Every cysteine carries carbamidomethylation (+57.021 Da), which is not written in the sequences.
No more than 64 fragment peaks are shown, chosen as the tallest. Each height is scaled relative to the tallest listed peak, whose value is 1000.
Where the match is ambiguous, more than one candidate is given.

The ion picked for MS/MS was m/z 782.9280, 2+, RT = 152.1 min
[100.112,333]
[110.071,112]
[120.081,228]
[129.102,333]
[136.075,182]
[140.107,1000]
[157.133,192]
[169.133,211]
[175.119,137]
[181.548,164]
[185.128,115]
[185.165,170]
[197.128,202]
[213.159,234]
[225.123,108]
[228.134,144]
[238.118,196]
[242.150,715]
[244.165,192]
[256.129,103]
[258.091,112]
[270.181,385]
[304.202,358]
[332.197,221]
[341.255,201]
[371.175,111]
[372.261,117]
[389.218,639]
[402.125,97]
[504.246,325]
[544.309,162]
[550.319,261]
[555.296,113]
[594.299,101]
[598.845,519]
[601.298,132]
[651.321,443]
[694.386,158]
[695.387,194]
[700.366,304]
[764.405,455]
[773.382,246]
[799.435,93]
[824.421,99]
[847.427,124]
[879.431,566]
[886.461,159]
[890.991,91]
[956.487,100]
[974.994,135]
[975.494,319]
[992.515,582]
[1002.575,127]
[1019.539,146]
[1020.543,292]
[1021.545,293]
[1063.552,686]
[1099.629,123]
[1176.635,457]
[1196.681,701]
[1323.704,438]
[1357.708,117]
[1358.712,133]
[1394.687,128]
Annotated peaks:
ion	m/z
b2	242.150
y10	1063.552
b3	389.218
y9	992.515
y8	879.431
y11	1176.635
y7	764.405
y6	651.321
y12	1323.704
y9-NH3	975.494
Imm-F	120.081
int(FLA)	332.197
int(LGG)	228.134
y1	175.119
b2-NH3	225.123
y5	594.299
Peptide: GK(+56.03)FLALDLGGTNFR - 90%
Modifications: propionylation on K2 | Mass error: +0.3 ppm | Explained intensity: 38% | Source protein: Hexokinase HKDC1 (HKDC1, Q2TB90) | Protein positions: 526-539 | Protein's organism: Homo sapiens | Observed mass: 1563.841 Da | Order not shown by the fragments: G1-K2, G10-F13

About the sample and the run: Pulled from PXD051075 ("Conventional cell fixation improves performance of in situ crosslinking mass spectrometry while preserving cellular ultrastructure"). The study covers Escherichia coli and Homo sapiens. The study tests whether pre-fixing cells with 4% formaldehyde, optionally followed by Triton X-100 permeabilization, preserves cell structure and improves in situ protein labeling and crosslinking for crosslinking mass spectrometry. These runs are monovalent NHS-ester labeling experiments in A549 lung carcinoma cells, comparing live cells with formaldehyde-fixed and fixed plus permeabilized cells, to measure the percent of the proteome labeled. Sample conditions: strain: A549; material: cells; treatment: 4% formaldehyde fixation; dose: 1 mM labeling reagent; time: 30 min labeling; medium: Ham's F-12K with 10% FBS. Enzyme: trypsin. The spectra come from Orbitrap Eclipse, and fragmentation was by HCD.